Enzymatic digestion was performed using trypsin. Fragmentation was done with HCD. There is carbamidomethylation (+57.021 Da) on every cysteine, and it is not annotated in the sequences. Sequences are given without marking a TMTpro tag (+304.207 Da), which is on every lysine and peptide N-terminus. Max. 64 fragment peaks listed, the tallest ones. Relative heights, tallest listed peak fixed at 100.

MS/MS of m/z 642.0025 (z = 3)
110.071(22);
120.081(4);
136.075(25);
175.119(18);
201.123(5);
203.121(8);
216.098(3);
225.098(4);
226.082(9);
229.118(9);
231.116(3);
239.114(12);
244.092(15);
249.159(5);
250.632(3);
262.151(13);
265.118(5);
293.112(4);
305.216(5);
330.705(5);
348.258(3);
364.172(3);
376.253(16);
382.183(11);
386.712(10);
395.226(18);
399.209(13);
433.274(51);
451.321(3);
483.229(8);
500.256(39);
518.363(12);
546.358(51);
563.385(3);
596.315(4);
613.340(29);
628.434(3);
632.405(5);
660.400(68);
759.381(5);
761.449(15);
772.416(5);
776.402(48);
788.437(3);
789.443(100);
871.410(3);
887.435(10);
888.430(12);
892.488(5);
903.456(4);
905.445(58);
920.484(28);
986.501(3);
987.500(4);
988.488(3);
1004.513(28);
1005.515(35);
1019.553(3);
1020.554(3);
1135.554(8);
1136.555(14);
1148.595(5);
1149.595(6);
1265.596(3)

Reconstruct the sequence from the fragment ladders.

Precursor: m/z 642.0025; charge: 3+; neutral mass: 1922.986 Da.

y-ion ladder, read starting at the C-terminus, from H2O plus a proton (19.018):
y1 175.119: +156.101 = R
y2 262.151: +87.032 = S
y3 399.209: +137.058 = H
y4 500.256: +101.047 = T
y5 613.340: +113.084 = L/I
y6 776.402: +163.062 = Y
y7 905.445: +129.043 = E
y8 1004.513: +99.068 = V
y9 1135.554: +131.041 = M
Step from the last y ion to MH+: 788.44 = an unread stretch

Stepping through the b ions from the N-terminus, beginning from a proton (1.007):
b1 376.253: +375.246 = A with the terminal +304.21
b2 433.274: +57.021 = G
b3 546.358: +113.084 = L/I
b4 660.400: +114.042 = N
b5 789.443: +129.043 = E
b6 920.484: +131.041 = M
b7 1019.553: +99.069 = V
b8 1148.595: +129.042 = E

The matched peptide reads AGLNEMVEYITHSR and has a calculated mass of 1922.984 Da. The masses do not tell L from I, so that choice is not read from the ladders.

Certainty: high, 99%
Matched peaks: 175.119 [y1]; 262.151 [y2]; 399.209 [y3]; 500.256 [y4]; 250.632 [y4^2]; 613.340 [y5]; 776.402 [y6]; 905.445 [y7]; 1004.513 [y8]; 1135.554 [y9]; 376.253 [b1]; 433.274 [b2]; 546.358 [b3]; 660.400 [b4]; 789.443 [b5]; 920.484 [b6]; 1019.553 [b7]; 1148.595 [b8]; 382.183 [y3-17]; 483.229 [y4-17]; 596.315 [y5-17]; 759.381 [y6-17]; 887.435 [y7-18]; 888.430 [y7-17]; 986.501 [y8-18]; 772.416 [b5-17]; 903.456 [b6-17]; 348.258 [a1]; 518.363 [a3]; 632.405 [a4]; 761.449 [a5]; 892.488 [a6]; 201.123 [internal VE-28]; 203.121 [internal MV-28]; 216.098 [internal NE-28]; 225.098 [internal HS]; 226.082 [internal NE-18]; 229.118 [internal VE]; 231.116 [internal MV]; 239.114 [internal TH]; 244.092 [internal NE]; 265.118 [internal EY-28]; 293.112 [internal EY]; 110.071 [immonium H]; 136.075 [immonium Y]; 305.216 [cleaved tag]; 1005.515 [y8 iso1]; 1020.554 [b7 iso1]; 1149.595 [b8 iso1]